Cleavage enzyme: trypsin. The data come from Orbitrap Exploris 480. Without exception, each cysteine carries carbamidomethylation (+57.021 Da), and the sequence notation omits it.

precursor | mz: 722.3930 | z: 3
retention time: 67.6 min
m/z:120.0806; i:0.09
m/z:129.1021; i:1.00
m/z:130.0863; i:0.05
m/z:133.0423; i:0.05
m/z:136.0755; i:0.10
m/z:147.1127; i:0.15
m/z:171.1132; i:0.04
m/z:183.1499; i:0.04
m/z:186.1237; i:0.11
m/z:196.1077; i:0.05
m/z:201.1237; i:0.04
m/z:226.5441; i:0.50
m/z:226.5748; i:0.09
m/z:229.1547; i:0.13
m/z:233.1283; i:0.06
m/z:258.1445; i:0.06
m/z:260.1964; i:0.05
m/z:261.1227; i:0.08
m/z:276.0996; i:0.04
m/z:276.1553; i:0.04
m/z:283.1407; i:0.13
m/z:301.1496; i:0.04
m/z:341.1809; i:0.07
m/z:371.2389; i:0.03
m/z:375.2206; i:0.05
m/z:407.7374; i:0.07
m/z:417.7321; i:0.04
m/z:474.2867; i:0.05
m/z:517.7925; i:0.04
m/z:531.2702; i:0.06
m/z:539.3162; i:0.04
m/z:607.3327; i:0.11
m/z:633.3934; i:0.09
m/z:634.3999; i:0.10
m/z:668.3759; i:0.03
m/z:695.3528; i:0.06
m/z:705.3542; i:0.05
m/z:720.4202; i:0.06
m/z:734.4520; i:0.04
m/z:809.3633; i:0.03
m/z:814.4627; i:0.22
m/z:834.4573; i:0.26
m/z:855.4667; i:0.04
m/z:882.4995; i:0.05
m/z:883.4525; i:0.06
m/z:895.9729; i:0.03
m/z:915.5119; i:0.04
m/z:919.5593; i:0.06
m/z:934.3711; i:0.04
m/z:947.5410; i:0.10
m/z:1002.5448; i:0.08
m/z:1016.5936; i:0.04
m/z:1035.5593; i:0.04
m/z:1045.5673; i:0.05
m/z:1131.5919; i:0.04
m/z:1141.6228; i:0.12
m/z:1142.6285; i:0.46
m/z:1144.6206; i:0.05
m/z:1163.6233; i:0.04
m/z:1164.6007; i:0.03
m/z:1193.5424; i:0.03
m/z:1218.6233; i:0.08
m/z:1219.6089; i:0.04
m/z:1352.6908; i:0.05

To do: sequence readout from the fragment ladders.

The precursor at m/z 722.3930, charge 3+, has a neutral mass of 2164.157 Da.

Here is the y series, read from the C-terminus and starting from water plus a proton (19.018):
y1 147.1127: +128.0949 = K
y2 276.1553: +129.0426 = E
y3 375.2206: +99.0653 = V
y4 474.2867: +99.0661 = V
y? 814.4627: +340.1760 = residues left unassigned
y? 915.5119: +101.0492 = T
y? 1002.5448: +87.0329 = S
y? 1131.5919: +129.0471 = E
y? 1218.6233: +87.0314 = S
Delta (MH+ - last y): 946.54 = residues left unassigned

b ladder (N-terminus first), start = proton (1.007):
b? 607.3327: +606.3254 = residues left unassigned
b? 720.4202: +113.0875 = L/I
b? 834.4573: +114.0371 = tentatively N, or G + G
b? 947.5410: +113.0837 = L/I
b? 1163.6233: +216.0823 = tentatively D + T, or E + S, order unknown

These singly charged ions give only part of the sequence: {606.3254}L{114.0371}LSEST{340.1760}VVEK. Mass does not tell L from I, so L stands for either.

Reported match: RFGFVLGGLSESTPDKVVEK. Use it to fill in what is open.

The gap of 606.3254 is RFGFV, calculated 606.328.
The gap of 114.0371 is GG, calculated 114.043.
The gap of 340.1760 is PDK, calculated 340.175.
Total: 2164.153 Da calculated, 2164.157 Da from the precursor.

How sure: confident
What each peak is:
120.0806,imm. F
129.1021,y1-H2O
130.0863,y1-NH3
147.1127,y1
258.1445,y2-H2O
276.1553,y2
341.1809,int(PDK)
375.2206,y3
407.7374,y7^2
417.7321,b8^2
474.2867,y4
517.7925,b10^2
539.3162,int(PDKVV)
607.3327,b5
720.4202,b6
814.4627,y7
834.4573,b8
895.9729,b17^2
915.5119,y8
947.5410,b9
1002.5448,y9
1131.5919,y10
1163.6233,b11
1218.6233,y11